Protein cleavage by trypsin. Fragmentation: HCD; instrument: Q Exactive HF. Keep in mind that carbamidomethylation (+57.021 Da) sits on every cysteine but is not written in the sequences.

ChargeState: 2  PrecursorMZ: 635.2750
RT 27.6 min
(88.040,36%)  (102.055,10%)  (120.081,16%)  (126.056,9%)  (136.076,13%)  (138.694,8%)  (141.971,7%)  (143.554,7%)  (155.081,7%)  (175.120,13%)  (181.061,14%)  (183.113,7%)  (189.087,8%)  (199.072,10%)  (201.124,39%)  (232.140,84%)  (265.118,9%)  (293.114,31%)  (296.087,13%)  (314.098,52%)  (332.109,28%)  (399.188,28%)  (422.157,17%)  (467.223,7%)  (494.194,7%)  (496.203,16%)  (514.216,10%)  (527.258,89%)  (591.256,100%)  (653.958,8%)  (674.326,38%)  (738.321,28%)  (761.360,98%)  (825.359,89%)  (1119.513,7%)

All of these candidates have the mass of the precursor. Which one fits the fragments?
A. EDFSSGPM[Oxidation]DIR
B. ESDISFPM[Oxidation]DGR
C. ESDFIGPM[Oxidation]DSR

Answer: B

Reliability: secure, 99%
Peak annotations:
mz,ion
175.12,y1 +R
232.14,y2 +G
494.19,y4 +M[Oxidation]D
591.26,y5 +P
738.32,y6 +F
825.36,y7 +S
332.11,b3 +ESD
527.26,y5-CH4SO
674.33,y6-CH4SO
761.36,y7-CH4SO
199.07,b2-H2O
314.10,b3-H2O
514.22,b5-H2O
102.06,a1
189.09,a2
183.11,internal IS-H2O
201.12,internal IS
88.04,imm(D)
120.08,imm(F)